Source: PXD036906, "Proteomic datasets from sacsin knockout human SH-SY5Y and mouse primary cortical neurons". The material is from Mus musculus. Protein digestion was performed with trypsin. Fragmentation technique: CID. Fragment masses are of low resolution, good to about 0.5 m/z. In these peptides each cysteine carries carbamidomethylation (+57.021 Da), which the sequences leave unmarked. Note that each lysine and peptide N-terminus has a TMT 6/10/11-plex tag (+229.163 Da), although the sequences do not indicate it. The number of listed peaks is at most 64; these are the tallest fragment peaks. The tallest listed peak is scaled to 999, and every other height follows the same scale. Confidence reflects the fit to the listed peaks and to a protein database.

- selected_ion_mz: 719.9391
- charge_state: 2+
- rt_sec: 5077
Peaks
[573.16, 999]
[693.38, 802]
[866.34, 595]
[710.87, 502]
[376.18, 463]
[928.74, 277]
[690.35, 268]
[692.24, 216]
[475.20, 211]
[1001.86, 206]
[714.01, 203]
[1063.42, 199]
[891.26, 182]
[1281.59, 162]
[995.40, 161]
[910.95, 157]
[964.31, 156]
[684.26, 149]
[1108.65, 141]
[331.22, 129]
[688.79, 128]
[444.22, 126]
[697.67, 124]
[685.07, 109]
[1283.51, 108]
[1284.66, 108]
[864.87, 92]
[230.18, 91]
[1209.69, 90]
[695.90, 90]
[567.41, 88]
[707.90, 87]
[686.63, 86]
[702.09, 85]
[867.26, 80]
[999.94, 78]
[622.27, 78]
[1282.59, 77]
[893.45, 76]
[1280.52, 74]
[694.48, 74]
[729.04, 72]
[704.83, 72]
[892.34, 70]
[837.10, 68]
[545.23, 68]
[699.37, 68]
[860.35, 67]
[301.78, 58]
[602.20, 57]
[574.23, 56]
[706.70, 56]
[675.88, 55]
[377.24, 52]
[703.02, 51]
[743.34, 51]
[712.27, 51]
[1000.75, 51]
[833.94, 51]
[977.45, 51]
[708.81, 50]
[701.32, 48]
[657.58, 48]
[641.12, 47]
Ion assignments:
573.16	b3
866.34	y5
710.87	precursor-H2O 2+
376.18	y1
692.24	a4
475.20	y2
1063.42	b7
995.40	y6
964.31	b6
1108.65	y7
331.22	b1
444.22	b2
867.26	y5 iso1
622.27	y3
545.23	a3
574.23	b3 iso1
377.24	y1 iso1
977.45	y6-H2O
701.32	y4-H2O
Top hit: TLEFPFVK
ID confidence: secure, 99%
Alternative assignments: -
Mods: only the fixed ones
Error: -0.1 ppm
Explained intensity: 46%
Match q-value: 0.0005
Taxon: Mus musculus
Observed mass: 1437.864 Da
Residues the ladder does not order: F4-P5